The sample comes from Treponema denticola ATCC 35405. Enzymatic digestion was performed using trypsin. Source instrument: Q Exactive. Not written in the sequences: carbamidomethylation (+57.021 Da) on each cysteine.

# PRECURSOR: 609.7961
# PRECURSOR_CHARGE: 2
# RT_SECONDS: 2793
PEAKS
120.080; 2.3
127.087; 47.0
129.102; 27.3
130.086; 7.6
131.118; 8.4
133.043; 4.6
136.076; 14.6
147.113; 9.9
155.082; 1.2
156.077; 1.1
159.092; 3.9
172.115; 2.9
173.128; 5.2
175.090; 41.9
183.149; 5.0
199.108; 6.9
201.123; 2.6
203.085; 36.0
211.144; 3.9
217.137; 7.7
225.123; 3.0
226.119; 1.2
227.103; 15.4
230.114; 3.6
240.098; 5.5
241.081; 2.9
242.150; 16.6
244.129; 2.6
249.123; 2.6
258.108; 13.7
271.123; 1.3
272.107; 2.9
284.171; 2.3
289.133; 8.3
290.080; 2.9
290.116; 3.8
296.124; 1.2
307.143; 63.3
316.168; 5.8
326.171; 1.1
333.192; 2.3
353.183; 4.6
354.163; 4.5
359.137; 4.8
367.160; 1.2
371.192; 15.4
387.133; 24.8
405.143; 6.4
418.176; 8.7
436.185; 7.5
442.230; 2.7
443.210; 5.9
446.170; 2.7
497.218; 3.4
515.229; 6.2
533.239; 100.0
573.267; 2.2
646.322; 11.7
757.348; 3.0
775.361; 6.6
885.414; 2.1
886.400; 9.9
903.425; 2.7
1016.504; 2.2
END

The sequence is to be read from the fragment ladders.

The precursor's neutral mass is 1217.578 Da, given m/z 609.7961 and charge 2+.

Beginning at water plus a proton (19.018), read the y ions from the C-terminus:
y1 147.113: +128.095 = K
y2 307.143: +160.030 = C(+57.02)
y3 436.185: +129.042 = E
y4 533.239: +97.054 = P
y5 646.322: +113.083 = L/I
y6 775.361: +129.039 = E
y7 903.425: +128.064 = Q
y8 1016.504: +113.079 = L/I
Interval from the last y ion to the full peptide (MH+): 202.08 = perhaps A + M, or T + T (order unknown)

Reading from the N-terminal end, the b series starts at a proton (1.007):
b2 203.085: +202.078 = perhaps A + M, or D + S, or T + T (order unknown)
b3 316.168: +113.083 = L/I
b5 573.267: +257.099 = perhaps A + W, or C(+57.02) + P, or E + Q (order unknown)

What the steps support is [202.078]LQELPECK; they leave the rest open. L is written for L/I.

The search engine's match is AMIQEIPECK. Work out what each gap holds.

AM accounts for the 202.078 gap (calc. 202.078).
The peptide's calculated mass is 1217.578 Da.

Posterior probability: 99%
Peak assignments:
y1-H2O	129.102
y1-NH3	130.086
immonium C(cam)	133.043
y1	147.113
a2	175.090
int. IP-CO	183.149
int. PE-CO	199.108
b2	203.085
int. IP	211.144
int. PE	227.103
int. QE-CO	230.114
int. QE-H2O	240.098
int. IQ	242.150
int. QE	258.108
y2-H2O	289.133
int. EC	290.080
y2-NH3	290.116
y2	307.143
b3	316.168
int. IQE-H2O	353.183
int. IQE	371.192
int. PEC	387.133
y3-H2O	418.176
y3	436.185
y7-H2O 2+	443.210
y4-H2O	515.229
y4	533.239
b5	573.267
y5	646.322
y6-H2O	757.348
y6	775.361
y7-H2O	885.414
y7-NH3	886.400
y7	903.425
y8	1016.504